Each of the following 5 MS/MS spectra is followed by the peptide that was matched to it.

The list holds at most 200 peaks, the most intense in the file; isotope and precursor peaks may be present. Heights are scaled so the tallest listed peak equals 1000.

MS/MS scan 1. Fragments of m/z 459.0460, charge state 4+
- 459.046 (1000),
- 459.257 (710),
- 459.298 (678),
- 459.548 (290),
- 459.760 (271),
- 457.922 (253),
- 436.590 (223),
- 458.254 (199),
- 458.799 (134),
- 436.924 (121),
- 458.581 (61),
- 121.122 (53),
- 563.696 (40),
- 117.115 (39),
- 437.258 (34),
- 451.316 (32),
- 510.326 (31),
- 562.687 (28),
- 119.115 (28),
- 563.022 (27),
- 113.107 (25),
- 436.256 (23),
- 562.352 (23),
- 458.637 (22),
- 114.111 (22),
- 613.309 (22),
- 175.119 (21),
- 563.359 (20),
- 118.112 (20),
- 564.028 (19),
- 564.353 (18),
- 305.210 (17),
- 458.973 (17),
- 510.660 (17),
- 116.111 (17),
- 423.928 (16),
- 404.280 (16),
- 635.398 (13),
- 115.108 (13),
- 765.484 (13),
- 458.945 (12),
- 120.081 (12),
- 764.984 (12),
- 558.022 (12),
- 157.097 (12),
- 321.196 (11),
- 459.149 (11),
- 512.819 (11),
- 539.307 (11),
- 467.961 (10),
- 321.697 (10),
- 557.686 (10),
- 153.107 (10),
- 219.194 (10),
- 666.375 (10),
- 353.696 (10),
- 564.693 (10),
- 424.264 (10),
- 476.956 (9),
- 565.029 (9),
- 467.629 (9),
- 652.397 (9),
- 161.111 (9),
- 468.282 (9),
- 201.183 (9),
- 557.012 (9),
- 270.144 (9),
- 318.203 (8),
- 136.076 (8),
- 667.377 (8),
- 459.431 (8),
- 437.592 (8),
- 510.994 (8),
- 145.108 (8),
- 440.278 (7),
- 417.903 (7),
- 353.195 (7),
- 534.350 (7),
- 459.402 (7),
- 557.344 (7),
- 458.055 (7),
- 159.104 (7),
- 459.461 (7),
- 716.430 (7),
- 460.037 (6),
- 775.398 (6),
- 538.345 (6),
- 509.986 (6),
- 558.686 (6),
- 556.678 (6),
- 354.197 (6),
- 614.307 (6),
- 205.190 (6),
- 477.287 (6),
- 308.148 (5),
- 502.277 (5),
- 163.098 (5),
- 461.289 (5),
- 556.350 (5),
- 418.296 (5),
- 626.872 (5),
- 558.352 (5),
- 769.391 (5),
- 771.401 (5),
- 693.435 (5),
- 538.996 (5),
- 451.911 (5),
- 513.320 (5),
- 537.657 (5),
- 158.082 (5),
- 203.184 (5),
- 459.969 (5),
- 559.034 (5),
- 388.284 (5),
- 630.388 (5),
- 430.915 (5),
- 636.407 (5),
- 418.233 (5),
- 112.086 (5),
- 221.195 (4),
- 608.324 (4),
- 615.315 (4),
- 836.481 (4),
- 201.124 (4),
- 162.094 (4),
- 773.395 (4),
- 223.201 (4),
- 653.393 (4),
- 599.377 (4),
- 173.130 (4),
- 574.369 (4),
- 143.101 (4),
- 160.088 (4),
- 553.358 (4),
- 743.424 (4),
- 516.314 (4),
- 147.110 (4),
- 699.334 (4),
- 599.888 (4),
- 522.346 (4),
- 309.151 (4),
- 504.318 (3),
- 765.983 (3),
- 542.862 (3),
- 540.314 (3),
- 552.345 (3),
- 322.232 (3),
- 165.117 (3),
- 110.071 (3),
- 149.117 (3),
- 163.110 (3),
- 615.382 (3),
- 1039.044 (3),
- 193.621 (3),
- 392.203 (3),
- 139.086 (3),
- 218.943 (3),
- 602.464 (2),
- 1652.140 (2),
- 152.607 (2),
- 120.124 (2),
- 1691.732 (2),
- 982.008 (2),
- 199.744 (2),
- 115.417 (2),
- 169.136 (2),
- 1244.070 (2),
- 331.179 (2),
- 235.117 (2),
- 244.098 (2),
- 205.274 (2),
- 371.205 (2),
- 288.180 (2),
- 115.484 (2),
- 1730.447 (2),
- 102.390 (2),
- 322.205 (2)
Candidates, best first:
#1 (itraq8)-YAILK(itraq8)PSK(itraq8) via the M+1 peak, 90%
Modified residues: an iTRAQ 8-plex tag on the N-terminus, an iTRAQ 8-plex tag on K5 and an iTRAQ 8-plex tag on K8; Molecular formula: C65[13C]21H146N19[15N]3O20; Explained intensity: 40%; Protein match: peptidylprolyl isomerase (PTTT1_LOCUS37537, A0A8J9X628)
Assignments: 451.316 y1, 538.345 y2, 635.398 y3, 318.203 y3^2, 534.350 y4^2, 468.282 b1, 539.307 b2, 652.397 b3, 765.484 b4, 440.278 a1, 458.799 prec^4, 136.076 imm(Y), 305.210 cleaved tag, 113.107 reporter ion, 114.111 reporter ion, 115.108 reporter ion, 116.111 reporter ion, 117.115 reporter ion, 118.112 reporter ion, 119.115 reporter ion, 121.122 reporter ion, 459.046 prec^4 isotope, 459.298 prec^4 2nd isotope, 540.314 b2 isotope, 636.407 y3 isotope

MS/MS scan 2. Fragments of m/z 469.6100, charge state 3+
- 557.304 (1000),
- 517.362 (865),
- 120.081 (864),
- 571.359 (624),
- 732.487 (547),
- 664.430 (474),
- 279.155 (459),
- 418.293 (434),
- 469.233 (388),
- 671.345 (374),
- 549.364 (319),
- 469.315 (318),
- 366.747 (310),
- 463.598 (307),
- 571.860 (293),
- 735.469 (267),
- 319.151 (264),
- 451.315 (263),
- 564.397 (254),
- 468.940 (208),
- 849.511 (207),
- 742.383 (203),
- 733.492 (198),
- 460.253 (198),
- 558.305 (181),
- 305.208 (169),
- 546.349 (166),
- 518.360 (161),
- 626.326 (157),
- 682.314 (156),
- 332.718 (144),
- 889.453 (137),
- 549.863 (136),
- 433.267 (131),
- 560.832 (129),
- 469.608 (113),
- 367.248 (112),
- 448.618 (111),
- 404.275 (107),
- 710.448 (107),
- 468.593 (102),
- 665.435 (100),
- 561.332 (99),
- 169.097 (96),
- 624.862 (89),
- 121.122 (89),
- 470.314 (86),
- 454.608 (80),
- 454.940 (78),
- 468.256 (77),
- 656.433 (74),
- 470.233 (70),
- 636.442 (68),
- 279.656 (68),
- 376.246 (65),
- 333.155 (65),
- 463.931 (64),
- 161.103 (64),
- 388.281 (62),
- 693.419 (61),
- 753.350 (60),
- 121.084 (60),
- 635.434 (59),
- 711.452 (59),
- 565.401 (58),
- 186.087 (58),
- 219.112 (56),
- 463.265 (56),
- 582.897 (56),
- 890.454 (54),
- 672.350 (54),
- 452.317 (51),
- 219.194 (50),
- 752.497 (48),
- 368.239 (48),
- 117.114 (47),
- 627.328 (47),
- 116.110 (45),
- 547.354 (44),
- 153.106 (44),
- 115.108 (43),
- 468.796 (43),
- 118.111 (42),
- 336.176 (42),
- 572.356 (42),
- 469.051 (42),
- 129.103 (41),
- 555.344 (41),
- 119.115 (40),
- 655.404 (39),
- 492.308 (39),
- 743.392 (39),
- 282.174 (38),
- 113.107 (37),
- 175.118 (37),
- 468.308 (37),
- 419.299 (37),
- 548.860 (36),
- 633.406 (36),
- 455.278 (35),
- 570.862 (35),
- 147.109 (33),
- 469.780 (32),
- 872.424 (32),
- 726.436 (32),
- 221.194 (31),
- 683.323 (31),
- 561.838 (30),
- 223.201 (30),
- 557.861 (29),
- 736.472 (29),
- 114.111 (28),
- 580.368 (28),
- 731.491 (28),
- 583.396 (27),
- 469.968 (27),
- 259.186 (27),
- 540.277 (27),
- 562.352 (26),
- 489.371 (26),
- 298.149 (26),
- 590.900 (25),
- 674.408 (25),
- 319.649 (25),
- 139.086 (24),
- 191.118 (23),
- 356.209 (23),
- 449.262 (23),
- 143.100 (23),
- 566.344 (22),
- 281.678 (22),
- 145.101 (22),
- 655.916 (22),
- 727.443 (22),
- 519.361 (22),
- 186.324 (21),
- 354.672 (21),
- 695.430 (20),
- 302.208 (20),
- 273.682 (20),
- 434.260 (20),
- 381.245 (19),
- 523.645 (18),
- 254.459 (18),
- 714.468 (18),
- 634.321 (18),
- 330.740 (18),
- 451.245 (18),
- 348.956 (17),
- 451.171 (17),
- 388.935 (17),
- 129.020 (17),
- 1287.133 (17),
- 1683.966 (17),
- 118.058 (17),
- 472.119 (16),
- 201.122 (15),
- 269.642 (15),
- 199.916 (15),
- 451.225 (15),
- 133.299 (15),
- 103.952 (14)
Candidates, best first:
#1 (itraq8)-LVFANPGVER via the M+1 peak, 99%
Modified residues: an iTRAQ 8-plex tag on the N-terminus; Molecular formula: C57[13C]7H104N17[15N]O17; Explained intensity: 38%; Protein match: 2-C-methyl-D-erythritol 4-phosphate cytidylyltransferase, chloroplastic (PTTT1_LOCUS18391, A0A8J9X3Y3)
Assignments: 175.118 y1, 460.253 y4, 557.304 y5, 279.155 y5^2, 671.345 y6, 336.176 y6^2, 742.383 y7, 889.453 y8, 418.293 b1, 517.362 b2, 664.430 b3, 735.469 b4, 849.511 b5, 540.277 y5-NH3, 872.424 y8-NH3, 489.371 a2, 636.442 a3, 463.265 prec-H2O^3, 463.598 prec-NH3^3, 186.087 internal-AN, 191.118 internal-FA-CO, 219.112 internal-FA, 333.155 internal-FAN, 113.107 reporter ion, 114.111 reporter ion, 115.108 reporter ion, 116.110 reporter ion, 117.114 reporter ion, 118.111 reporter ion, 119.115 reporter ion, 121.122 reporter ion, 279.656 y5^2 isotope, 419.299 b1 isotope, 463.931 prec-NH3^3 isotope, 558.305 y5 isotope, 665.435 b3 isotope, 672.350 y6 isotope, 736.472 b4 isotope, 743.392 y7 isotope, 890.454 y8 isotope

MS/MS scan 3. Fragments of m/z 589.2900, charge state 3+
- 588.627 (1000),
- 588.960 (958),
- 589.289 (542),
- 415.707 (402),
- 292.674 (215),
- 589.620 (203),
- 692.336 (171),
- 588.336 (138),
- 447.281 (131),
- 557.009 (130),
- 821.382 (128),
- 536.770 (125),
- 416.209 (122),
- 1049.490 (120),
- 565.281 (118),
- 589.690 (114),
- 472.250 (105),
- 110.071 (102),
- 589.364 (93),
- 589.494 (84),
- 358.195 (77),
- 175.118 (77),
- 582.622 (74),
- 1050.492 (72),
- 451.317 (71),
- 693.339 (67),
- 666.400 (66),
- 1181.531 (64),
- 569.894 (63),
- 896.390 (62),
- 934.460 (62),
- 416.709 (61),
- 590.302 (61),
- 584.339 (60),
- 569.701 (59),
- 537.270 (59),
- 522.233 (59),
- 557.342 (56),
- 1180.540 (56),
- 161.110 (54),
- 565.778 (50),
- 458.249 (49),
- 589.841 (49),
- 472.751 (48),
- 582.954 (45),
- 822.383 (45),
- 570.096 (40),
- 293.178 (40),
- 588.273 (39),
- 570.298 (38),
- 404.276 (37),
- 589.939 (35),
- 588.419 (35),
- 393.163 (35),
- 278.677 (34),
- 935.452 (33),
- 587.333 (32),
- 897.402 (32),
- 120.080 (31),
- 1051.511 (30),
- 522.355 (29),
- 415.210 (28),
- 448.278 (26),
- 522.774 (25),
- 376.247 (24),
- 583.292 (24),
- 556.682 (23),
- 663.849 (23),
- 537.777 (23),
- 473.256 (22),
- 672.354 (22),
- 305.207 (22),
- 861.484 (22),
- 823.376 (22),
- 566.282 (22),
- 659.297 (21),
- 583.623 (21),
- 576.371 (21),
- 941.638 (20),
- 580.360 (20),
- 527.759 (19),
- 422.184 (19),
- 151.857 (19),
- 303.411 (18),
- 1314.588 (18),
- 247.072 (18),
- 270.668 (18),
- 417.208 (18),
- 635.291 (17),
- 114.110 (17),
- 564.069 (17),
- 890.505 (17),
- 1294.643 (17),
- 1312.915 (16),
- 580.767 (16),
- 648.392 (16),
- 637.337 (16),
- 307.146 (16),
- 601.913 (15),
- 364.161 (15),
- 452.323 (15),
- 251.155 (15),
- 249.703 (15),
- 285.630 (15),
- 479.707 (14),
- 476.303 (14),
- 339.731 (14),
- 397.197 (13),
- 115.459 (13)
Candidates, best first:
#1 (itraq8)-AAHMDLEGITMDR via the M+2 peak, 99%
Modified residues: an iTRAQ 8-plex tag on the N-terminus; Molecular formula: C66[13C]7H122N21[15N]O24S2; Explained intensity: 71%; Protein match: Argininosuccinate synthase (PTTT1_LOCUS7083, A0A8J9SPG7)
Assignments: 175.118 y1, 522.233 y4, 692.336 y6, 821.382 y7, 934.460 y8, 1049.490 y9, 1180.540 y10, 659.297 y11^2, 376.247 b1, 447.281 b2, 584.339 b3, 292.674 b3^2, 358.195 b4^2, 415.707 b5^2, 472.250 b6^2, 536.770 b7^2, 565.281 b8^2, 672.354 b10^2, 527.759 b7-H2O^2, 582.622 prec-H2O^3, 588.627 prec^3, 247.072 internal-MD, 110.071 imm(H), 114.110 reporter ion, 293.178 b3^2 isotope, 416.209 b5^2 isotope, 416.709 b5^2 2nd isotope, 417.208 b5^2 3rd isotope, 472.751 b6^2 isotope, 473.256 b6^2 2nd isotope, 537.270 b7^2 isotope, 537.777 b7^2 2nd isotope, 565.778 b8^2 isotope, 566.282 b8^2 2nd isotope, 582.954 prec-H2O^3 isotope, 583.292 prec-H2O^3 2nd isotope, 583.623 prec-H2O^3 3rd isotope, 588.960 prec^3 isotope, 589.289 prec^3 2nd isotope, 589.620 prec^3 3rd isotope, 693.339 y6 isotope, 822.383 y7 isotope, 1050.492 y9 isotope

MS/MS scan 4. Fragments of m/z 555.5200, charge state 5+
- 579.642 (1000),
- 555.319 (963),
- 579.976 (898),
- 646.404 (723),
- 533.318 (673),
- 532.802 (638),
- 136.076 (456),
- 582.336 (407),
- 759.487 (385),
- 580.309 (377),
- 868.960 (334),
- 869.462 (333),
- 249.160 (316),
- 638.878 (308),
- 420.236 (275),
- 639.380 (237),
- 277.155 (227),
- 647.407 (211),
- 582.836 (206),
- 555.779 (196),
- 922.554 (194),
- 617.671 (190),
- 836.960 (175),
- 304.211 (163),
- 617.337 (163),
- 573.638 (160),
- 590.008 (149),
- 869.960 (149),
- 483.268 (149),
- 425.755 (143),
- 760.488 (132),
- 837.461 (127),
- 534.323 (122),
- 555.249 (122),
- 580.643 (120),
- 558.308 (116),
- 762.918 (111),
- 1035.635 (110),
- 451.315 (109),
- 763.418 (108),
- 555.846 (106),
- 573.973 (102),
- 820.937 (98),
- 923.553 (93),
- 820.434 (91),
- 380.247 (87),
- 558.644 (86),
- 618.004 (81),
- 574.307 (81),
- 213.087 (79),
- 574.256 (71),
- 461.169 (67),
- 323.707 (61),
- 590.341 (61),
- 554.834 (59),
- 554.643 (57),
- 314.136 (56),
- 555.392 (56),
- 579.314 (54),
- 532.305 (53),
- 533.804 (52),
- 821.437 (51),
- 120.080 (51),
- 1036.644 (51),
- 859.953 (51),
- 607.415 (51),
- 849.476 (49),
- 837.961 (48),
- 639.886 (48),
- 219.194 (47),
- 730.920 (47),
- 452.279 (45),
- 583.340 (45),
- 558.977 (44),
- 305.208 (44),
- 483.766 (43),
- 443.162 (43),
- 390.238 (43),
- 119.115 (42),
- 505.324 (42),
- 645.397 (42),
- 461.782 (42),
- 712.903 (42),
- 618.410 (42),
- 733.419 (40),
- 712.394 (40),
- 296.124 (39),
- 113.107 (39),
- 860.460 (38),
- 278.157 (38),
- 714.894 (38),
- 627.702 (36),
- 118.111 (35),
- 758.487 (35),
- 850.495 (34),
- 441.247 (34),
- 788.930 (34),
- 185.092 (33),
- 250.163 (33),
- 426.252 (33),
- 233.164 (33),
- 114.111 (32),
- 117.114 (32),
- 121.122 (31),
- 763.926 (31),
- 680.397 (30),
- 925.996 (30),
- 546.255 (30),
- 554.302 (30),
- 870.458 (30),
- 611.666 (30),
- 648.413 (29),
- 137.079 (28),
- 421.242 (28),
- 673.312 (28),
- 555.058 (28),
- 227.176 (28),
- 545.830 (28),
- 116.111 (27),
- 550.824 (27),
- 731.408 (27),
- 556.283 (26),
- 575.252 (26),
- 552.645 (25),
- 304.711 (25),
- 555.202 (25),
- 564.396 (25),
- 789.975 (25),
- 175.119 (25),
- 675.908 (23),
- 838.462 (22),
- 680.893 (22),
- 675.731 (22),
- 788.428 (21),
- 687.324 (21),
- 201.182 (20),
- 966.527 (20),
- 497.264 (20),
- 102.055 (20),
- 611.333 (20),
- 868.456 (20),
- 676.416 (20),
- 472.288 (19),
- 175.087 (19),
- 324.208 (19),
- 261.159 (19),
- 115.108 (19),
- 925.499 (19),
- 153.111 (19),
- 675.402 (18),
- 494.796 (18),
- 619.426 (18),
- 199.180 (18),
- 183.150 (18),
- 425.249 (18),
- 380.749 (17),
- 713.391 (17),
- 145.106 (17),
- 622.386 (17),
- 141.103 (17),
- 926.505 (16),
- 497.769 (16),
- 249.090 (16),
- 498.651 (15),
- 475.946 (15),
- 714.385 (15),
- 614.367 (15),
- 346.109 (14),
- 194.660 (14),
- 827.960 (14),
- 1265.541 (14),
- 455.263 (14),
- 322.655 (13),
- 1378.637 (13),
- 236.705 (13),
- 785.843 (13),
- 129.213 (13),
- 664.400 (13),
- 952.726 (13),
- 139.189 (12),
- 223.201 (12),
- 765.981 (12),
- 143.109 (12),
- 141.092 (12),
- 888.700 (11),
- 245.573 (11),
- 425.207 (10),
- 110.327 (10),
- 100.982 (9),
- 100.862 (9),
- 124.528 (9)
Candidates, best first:
#1 (itraq8)-DLLLYLPDTM(ox)LVVDQDK(itraq8)R via the M+2 peak, 99%
Modified residues: an iTRAQ 8-plex tag on the N-terminus, oxidation on M10 and an iTRAQ 8-plex tag on K17; Molecular formula: C110[13C]14H207N29[15N]2O37S; Explained intensity: 73%; Protein match: p-aminobenzoic acid synthase (PTTT1_LOCUS668, A0A8J9WYB4)
Assignments: 175.119 y1, 607.415 y2, 304.211 y2^2, 850.495 y4, 425.755 y4^2, 483.268 y5^2, 532.802 y6^2, 582.336 y7^2, 638.878 y8^2, 712.394 y9^2, 762.918 y10^2, 820.434 y11^2, 868.960 y12^2, 579.642 y12^3, 925.499 y13^2, 617.337 y13^3, 420.236 b1, 533.318 b2, 646.404 b3, 759.487 b4, 922.554 b5, 1035.635 b6, 680.397 y9-CH4SO^2, 730.920 y10-CH4SO^2, 788.428 y11-CH4SO^2, 836.960 y12-CH4SO^2, 859.953 y12-H2O^2, 505.324 a2, 618.410 a3, 185.092 internal-PD-CO, 199.180 internal-LL-CO, 213.087 internal-PD, 227.176 internal-LL, 249.090 internal-TM(ox), 249.160 internal-LY-CO, 277.155 internal-LY, 296.124 internal-PDT-H2O, 314.136 internal-PDT, 390.238 internal-LLY, 461.169 internal-PDTM(ox), 574.256 internal-PDTM(ox)L, 136.076 imm(Y), 113.107 reporter ion, 114.111 reporter ion, 115.108 reporter ion, 116.111 reporter ion, 117.114 reporter ion, 118.111 reporter ion, 119.115 reporter ion, 121.122 reporter ion, 137.079 imm(Y) isotope, 250.163 internal-LY-CO isotope, 278.157 internal-LY isotope, 304.711 y2^2 isotope, 421.242 b1 isotope, 483.766 y5^2 isotope, 534.323 b2 isotope, 579.976 y12^3 isotope, 580.309 y12^3 2nd isotope, 580.643 y12^3 3rd isotope, 582.836 y7^2 isotope, 583.340 y7^2 2nd isotope, 617.671 y13^3 isotope, 618.004 y13^3 2nd isotope, 639.380 y8^2 isotope, 639.886 y8^2 2nd isotope, 647.407 b3 isotope, 648.413 b3 2nd isotope, 680.893 y9-CH4SO^2 isotope, 760.488 b4 isotope, 763.418 y10^2 isotope, 763.926 y10^2 2nd isotope, 788.930 y11-CH4SO^2 isotope, 820.937 y11^2 isotope, 821.437 y11^2 2nd isotope, 837.461 y12-CH4SO^2 isotope, 837.961 y12-CH4SO^2 2nd isotope, 838.462 y12-CH4SO^2 3rd isotope, 860.460 y12-H2O^2 isotope, 869.462 y12^2 isotope, 869.960 y12^2 2nd isotope, 870.458 y12^2 3rd isotope, 923.553 b5 isotope, 925.996 y13^2 isotope, 926.505 y13^2 2nd isotope, 1036.644 b6 isotope

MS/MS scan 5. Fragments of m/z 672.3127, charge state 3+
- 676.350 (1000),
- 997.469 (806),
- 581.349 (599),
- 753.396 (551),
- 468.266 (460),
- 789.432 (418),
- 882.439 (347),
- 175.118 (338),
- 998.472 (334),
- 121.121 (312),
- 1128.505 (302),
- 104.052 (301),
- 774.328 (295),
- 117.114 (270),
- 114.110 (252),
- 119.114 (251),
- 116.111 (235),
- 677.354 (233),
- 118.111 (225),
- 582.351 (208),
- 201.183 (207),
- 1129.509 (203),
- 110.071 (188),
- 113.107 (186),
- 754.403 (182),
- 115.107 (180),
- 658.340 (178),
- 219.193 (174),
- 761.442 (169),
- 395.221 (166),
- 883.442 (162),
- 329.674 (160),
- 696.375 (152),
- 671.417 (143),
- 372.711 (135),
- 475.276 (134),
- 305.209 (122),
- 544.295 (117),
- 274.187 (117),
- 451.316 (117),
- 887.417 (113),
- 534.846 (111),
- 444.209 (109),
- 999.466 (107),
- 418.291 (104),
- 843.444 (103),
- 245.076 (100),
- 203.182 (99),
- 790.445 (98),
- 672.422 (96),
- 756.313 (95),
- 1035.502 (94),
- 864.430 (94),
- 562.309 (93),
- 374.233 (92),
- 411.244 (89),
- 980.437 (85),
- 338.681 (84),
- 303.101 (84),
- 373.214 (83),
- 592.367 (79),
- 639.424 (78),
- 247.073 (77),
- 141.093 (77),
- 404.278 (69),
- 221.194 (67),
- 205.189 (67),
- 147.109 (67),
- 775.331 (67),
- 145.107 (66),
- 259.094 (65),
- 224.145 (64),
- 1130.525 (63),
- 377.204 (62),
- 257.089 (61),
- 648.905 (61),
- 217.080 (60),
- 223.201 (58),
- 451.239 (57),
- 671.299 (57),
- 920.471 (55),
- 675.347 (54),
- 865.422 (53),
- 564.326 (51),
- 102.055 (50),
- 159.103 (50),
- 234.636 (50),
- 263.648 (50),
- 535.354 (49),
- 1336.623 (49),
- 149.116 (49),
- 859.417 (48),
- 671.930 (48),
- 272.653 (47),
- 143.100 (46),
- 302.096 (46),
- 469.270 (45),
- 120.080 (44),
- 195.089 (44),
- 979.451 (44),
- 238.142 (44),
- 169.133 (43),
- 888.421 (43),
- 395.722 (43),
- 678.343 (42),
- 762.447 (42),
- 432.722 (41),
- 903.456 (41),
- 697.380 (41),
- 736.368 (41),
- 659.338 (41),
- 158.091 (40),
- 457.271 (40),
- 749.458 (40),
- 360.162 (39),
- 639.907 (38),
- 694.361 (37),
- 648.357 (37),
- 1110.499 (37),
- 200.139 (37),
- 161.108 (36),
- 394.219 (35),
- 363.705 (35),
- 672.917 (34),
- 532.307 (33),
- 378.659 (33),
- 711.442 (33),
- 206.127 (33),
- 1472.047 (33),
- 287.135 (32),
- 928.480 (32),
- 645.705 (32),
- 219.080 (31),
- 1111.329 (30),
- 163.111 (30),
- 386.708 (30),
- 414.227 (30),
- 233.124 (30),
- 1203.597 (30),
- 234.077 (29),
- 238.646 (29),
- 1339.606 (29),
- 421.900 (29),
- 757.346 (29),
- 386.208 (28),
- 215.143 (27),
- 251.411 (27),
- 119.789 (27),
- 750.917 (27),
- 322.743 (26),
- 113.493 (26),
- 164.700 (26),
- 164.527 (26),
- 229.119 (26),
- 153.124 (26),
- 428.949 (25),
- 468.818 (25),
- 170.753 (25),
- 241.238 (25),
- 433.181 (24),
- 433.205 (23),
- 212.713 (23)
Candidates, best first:
#1 (itraq8)-S(ph)TSNLMDQ(deam)GDIGHVR, 90%
Modified residues: an iTRAQ 8-plex tag on the N-terminus, phosphorylation on S1 and deamidation on Q8; Molecular formula: C72[13C]7H132N24[15N]O32PS; Explained intensity: 66%; Protein match: Sulfate transporter (PHATRDRAFT_42556, B7FRQ0)
Assignments: 175.118 y1, 274.187 y2, 411.244 y3, 206.127 y3^2, 468.266 y4, 234.636 y4^2, 581.349 y5, 696.375 y6, 753.396 y7, 377.204 y7^2, 882.439 y8, 997.469 y9, 1128.505 y10, 774.328 b4, 887.417 b5, 158.091 y1-NH3, 394.219 y3-NH3, 451.239 y4-NH3, 564.326 y5-NH3, 736.368 y7-NH3, 864.430 y8-H2O, 432.722 y8-H2O^2, 433.205 y8-NH3^2, 979.451 y9-H2O, 980.437 y9-NH3, 1110.499 y10-H2O, 475.276 b2-H3PO4, 562.309 b3-H3PO4, 676.350 b4-H3PO4, 756.313 b4-H2O, 789.432 b5-H3PO4, 920.471 b6-H3PO4, 1035.502 b7-H3PO4, 444.209 a1, 859.417 a5, 217.080 internal-DQ(deam)-CO, 219.080 internal-MD-CO, 229.119 internal-DI, 245.076 internal-DQ(deam), 247.073 internal-MD, 302.096 internal-DQ(deam)G, 104.052 imm(M), 110.071 imm(H), 305.209 cleaved tag, 113.107 reporter ion, 114.110 reporter ion, 115.107 reporter ion, 116.111 reporter ion, 117.114 reporter ion, 118.111 reporter ion, 119.114 reporter ion, 121.121 reporter ion, 469.270 y4 isotope, 582.351 y5 isotope, 677.354 b4-H3PO4 isotope, 697.380 y6 isotope, 754.403 y7 isotope, 775.331 b4 isotope, 883.442 y8 isotope, 888.421 b5 isotope, 998.472 y9 isotope, 1129.509 y10 isotope

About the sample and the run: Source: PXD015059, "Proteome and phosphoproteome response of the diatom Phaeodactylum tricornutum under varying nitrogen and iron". The biological material was derived from Phaeodactylum tricornutum. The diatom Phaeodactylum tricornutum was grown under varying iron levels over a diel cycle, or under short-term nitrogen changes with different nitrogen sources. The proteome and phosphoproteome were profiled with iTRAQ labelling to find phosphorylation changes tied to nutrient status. Protein cleavage by trypsin. Source instrument: LTQ Orbitrap Velos.